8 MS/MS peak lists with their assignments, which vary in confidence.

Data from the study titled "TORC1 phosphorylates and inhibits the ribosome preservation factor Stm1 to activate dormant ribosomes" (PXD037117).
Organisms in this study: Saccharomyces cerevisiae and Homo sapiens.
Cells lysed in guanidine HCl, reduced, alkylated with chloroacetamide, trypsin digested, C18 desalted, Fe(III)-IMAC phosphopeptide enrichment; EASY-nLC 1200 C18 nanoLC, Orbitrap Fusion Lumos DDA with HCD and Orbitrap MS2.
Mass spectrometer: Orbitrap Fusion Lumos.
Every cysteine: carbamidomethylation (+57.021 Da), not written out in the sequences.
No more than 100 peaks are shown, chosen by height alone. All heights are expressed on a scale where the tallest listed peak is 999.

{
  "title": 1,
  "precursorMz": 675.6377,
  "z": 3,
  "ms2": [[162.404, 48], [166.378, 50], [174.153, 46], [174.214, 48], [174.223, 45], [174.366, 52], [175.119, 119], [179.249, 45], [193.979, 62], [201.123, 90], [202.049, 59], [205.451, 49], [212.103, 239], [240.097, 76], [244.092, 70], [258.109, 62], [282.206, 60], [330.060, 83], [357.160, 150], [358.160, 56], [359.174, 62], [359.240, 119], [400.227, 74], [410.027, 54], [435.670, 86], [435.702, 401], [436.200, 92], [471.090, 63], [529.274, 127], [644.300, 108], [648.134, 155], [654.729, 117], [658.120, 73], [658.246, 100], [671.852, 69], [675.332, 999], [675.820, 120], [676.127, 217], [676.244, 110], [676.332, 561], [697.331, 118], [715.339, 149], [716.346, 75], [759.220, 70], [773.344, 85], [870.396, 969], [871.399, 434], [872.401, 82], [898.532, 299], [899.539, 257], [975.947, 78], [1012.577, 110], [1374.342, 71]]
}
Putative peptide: not identified

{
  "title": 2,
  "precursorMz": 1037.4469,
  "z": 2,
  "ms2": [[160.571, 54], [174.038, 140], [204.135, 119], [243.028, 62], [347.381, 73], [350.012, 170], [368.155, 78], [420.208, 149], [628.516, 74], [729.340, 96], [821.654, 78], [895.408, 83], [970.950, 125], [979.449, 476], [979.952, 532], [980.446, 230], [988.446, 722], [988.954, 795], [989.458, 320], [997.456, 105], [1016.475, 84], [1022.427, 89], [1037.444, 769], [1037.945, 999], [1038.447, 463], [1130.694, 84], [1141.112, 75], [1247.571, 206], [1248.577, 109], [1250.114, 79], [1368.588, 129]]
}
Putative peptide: no reliable match

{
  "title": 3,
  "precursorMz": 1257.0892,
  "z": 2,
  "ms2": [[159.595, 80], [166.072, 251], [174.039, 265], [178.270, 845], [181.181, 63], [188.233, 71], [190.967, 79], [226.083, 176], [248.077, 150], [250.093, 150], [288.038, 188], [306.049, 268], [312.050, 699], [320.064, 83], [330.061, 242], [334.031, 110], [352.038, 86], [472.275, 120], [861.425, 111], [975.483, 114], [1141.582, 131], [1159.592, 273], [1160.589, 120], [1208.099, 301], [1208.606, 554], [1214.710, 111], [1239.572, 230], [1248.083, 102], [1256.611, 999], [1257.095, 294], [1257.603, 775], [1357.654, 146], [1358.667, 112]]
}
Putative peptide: unidentified

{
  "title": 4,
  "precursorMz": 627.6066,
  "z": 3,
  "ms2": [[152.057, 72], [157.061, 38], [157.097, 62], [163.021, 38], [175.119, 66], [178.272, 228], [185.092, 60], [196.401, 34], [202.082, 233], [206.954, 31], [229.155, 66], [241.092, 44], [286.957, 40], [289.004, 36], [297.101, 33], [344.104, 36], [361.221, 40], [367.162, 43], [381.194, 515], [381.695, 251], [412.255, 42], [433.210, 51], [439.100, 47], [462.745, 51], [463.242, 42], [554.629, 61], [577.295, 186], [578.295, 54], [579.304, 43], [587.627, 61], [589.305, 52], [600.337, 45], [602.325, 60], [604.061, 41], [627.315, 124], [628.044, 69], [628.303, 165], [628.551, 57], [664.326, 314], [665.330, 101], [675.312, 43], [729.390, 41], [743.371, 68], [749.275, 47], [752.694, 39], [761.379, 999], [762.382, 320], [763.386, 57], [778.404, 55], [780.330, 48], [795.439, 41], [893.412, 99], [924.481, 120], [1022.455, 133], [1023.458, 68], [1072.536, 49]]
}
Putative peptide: SNIS[Phospho]TKS[Phospho]LEPSSESVR (prob. 0.70) / SNIST[Phospho]KS[Phospho]LEPSSESVR (prob. 0.15) / SNIS[Phospho]T[Phospho]KSLEPSSESVR (prob. 0.05)
The site of the modification is ambiguous.
Fragment annotation, assuming the first:
int. PS-CO 157.097
y1 175.119
int. PS 185.092
b2 202.082
y3 361.221
y7 2+ 381.194
y7 2+ isotope 381.695
y5 577.295
y5 isotope 578.295
y6 664.326
y6 isotope 665.330
y7-H2O 743.371
y7 761.379
y7 isotope 762.382
y7 2nd isotope 763.386
b7-H3PO4 780.330
b8-H3PO4 893.412
b9-H3PO4 1022.455
b9-H3PO4 isotope 1023.458
y10-H3PO4 1072.536

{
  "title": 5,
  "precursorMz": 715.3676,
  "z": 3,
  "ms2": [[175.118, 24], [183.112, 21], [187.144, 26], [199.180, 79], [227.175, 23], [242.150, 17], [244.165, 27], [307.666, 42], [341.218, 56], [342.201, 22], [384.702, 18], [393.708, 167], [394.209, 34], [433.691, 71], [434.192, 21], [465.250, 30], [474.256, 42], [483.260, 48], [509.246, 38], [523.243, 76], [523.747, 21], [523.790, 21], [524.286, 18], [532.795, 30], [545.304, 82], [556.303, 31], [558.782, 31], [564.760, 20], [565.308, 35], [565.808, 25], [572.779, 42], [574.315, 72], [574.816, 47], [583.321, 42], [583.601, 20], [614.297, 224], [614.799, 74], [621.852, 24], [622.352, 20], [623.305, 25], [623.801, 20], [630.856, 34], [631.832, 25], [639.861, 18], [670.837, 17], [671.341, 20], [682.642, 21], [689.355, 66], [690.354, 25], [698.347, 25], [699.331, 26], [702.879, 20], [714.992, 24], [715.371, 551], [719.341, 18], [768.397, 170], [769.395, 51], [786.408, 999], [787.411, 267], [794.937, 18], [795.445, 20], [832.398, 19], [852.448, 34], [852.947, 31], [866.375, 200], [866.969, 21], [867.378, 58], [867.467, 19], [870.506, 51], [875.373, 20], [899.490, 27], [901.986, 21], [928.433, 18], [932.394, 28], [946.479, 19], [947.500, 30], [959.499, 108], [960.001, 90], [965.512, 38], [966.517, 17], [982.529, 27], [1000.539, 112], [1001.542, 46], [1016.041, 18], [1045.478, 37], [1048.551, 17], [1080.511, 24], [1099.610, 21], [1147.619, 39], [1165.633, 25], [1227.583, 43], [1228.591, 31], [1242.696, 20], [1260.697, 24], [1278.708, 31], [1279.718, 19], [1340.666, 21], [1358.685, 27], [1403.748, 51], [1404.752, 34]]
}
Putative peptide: GNKHTS[Phospho]VAGLVTIPGSPTTAR (prob. 0.95)
Fragment annotation:
y1 175.118
int. AGL 242.150
y6-H2O 2+ 307.666
int. VAGL 341.218
y8-H2O 2+ 384.702
y8 2+ 393.708
y8 2+ isotope 394.209
b10-H3PO4 2+ 474.256
b10 2+ 523.243
b10 2+ isotope 523.747
b11-H3PO4 2+ 523.790
b11-H3PO4 2+ isotope 524.286
y5 545.304
b11 2+ 572.779
b12-H3PO4 2+ 574.315
b12-H3PO4 2+ isotope 574.816
b12-H2O 2+ 614.297
b12-H2O 2+ isotope 614.799
b12 2+ 623.305
b12 2+ isotope 623.801
b13-H3PO4 2+ 630.856
b13-H2O 2+ 670.837
y7-H2O 671.341
y7 689.355
y7 isotope 690.354
parent 3+ 715.371
y8-H2O 768.397
y8-H2O isotope 769.395
y8 786.408
y8 isotope 787.411
b8 875.373
y9 899.490
b9 932.394
b10-H3PO4 947.500
y10-H2O 982.529
y10 1000.539
y10 isotope 1001.542
b10 1045.478
y11 1099.610
b12-H3PO4 1147.619
b12-H2O 1227.583
b12-H2O isotope 1228.591
b13-H3PO4 1260.697
b13-H2O 1340.666
b13 1358.685

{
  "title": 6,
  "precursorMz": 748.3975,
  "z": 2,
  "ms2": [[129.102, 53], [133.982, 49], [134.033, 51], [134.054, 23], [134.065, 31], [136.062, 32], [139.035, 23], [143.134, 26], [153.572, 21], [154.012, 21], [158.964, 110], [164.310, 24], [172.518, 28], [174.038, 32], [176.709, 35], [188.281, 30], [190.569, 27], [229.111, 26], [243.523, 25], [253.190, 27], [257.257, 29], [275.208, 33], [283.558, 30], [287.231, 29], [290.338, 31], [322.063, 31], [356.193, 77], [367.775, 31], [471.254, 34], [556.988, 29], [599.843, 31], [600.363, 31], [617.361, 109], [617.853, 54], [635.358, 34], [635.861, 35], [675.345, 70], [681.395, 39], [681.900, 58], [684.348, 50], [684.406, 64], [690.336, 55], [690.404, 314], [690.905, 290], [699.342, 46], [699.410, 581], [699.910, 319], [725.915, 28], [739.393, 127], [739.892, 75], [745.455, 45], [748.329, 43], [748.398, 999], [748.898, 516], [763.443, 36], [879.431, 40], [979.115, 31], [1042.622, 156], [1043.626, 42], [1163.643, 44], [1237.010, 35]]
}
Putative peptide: KASS[Phospho]PTVKPASSKK (prob. 0.80) / KAS[Phospho]SPTVKPASSKK (prob. 0.15)
The site of the modification is ambiguous.
Fragment annotation, assuming the first:
y1-H2O 129.102
y2 275.208
b4-H3PO4 356.193
int. PASSK 471.254
y12-H3PO4 2+ 599.843
y6 617.361
y13-H3PO4 2+ 635.358
y13-H3PO4 2+ isotope 635.861
b13 2+ 675.345
y13 2+ 684.348
parent-H3PO4 2+ 699.410
parent-H3PO4 2+ isotope 699.910
parent-H2O 2+ 739.393
parent-H2O 2+ isotope 739.892
y7 745.455
parent 2+ 748.398
parent 2+ isotope 748.898
b8 879.431
y10 1042.622
y10 isotope 1043.626

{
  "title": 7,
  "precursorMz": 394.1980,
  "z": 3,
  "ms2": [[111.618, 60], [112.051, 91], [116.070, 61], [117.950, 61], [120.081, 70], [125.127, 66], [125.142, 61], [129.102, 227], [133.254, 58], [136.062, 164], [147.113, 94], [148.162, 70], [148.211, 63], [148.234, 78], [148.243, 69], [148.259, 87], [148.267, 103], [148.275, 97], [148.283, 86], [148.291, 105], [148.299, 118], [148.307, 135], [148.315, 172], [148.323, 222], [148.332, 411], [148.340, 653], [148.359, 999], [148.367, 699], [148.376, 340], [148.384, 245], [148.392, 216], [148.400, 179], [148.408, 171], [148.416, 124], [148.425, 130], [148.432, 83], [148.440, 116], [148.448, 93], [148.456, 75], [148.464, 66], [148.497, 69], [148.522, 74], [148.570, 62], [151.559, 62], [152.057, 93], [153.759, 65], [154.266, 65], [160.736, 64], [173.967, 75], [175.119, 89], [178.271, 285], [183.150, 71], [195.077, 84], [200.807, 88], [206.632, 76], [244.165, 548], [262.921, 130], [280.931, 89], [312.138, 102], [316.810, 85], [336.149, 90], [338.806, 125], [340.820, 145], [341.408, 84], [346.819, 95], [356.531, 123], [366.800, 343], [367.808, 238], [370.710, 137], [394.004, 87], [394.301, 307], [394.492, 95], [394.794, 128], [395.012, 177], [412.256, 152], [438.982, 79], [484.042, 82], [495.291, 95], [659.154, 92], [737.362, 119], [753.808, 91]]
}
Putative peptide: not identified

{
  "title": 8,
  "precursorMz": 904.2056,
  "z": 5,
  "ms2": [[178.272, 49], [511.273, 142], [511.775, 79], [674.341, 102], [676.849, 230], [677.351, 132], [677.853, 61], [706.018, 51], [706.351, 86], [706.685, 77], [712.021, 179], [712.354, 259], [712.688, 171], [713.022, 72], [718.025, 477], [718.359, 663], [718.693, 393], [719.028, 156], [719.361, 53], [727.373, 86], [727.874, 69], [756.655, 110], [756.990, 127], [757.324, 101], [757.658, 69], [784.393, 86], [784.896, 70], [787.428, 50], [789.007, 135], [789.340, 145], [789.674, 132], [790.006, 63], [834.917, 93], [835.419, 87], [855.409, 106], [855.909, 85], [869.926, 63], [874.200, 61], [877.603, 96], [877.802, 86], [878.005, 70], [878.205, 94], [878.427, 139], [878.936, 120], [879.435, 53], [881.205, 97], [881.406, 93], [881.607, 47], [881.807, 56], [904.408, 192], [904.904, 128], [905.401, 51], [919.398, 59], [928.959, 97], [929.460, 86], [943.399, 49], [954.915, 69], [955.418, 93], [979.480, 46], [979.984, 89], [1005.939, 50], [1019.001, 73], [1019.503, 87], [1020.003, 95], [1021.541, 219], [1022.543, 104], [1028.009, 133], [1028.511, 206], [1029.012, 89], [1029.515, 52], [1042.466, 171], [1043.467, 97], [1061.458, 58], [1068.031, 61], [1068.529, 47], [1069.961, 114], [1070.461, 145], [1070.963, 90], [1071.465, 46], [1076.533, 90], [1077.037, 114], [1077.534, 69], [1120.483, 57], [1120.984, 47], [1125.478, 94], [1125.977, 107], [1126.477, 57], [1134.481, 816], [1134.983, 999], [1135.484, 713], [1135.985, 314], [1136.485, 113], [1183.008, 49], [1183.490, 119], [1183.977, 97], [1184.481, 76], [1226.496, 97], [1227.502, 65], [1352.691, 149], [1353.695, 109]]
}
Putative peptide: [Acetyl]-S[Phospho]DTEKDKDVPMVDSHEATEEPPTTSTNTPSFPHLAQEQAK (prob. 0.70) / [Acetyl]-SDT[Phospho]EKDKDVPMVDSHEATEEPPTTSTNTPSFPHLAQEQAK (prob. 0.25)
The site of the modification is ambiguous.
Fragment annotation, assuming the first:
y9 2+ 511.273
y9 2+ isotope 511.775
y6 674.341
y12 2+ 676.849
y12 2+ isotope 677.351
y12 2+ 2nd isotope 677.853
y20 3+ 718.025
y20 3+ isotope 718.359
y20 3+ 2nd isotope 718.693
y20 3+ 3rd isotope 719.028
y13 2+ 727.373
y13 2+ isotope 727.874
y14 2+ 784.393
y14 2+ isotope 784.896
y7 787.428
y15 2+ 834.917
y15 2+ isotope 835.419
y16-NH3 2+ 869.926
y16 2+ 878.427
y16 2+ isotope 878.936
y16 2+ 2nd isotope 879.435
b16-H3PO4 2+ 919.398
y17 2+ 928.959
y17 2+ isotope 929.460
b8-H3PO4 943.399
b17-H3PO4 2+ 954.915
b17-H3PO4 2+ isotope 955.418
y18 2+ 979.480
y18 2+ isotope 979.984
y19-H2O 2+ 1019.001
y19-H2O 2+ isotope 1019.503
y19-H2O 2+ 2nd isotope 1020.003
y9 1021.541
y9 isotope 1022.543
y19 2+ 1028.009
y19 2+ isotope 1028.511
y19 2+ 2nd isotope 1029.012
y19 2+ 3rd isotope 1029.515
b9-H3PO4 1042.466
b9-H3PO4 isotope 1043.467
b19-H3PO4 2+ 1069.961
b19-H3PO4 2+ isotope 1070.461
b19-H3PO4 2+ 2nd isotope 1070.963
b19-H3PO4 2+ 3rd isotope 1071.465
y20 2+ 1076.533
y20 2+ isotope 1077.037
y20 2+ 2nd isotope 1077.534
b20-H3PO4 2+ 1134.481
b20-H3PO4 2+ isotope 1134.983
b20-H3PO4 2+ 2nd isotope 1135.484
b20-H3PO4 2+ 3rd isotope 1135.985
b21-H3PO4 2+ 1183.008
b21-H3PO4 2+ isotope 1183.490
b21-H3PO4 2+ 2nd isotope 1183.977
b21-H3PO4 2+ 3rd isotope 1184.481
y12 1352.691
y12 isotope 1353.695